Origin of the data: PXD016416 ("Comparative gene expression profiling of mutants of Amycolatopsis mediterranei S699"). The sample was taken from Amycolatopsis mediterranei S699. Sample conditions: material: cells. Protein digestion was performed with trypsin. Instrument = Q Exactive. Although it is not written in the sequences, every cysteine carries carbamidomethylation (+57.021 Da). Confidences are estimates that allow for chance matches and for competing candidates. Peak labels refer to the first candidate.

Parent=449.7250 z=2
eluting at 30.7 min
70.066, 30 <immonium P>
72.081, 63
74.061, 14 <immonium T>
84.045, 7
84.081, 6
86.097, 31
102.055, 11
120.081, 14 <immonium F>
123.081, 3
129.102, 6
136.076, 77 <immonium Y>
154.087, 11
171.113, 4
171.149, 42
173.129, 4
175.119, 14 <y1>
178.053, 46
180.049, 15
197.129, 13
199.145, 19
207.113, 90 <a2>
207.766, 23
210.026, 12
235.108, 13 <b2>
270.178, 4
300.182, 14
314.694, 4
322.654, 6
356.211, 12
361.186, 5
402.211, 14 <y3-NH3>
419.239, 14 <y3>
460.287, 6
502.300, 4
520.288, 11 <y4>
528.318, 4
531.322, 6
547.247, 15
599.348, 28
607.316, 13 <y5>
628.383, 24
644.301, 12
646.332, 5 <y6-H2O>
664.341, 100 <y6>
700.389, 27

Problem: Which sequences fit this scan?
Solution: AYGSTPFR [high, 99%]

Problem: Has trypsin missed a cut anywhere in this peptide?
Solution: No.

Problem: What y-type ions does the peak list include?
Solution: y1, y3, y4, y5 and y6.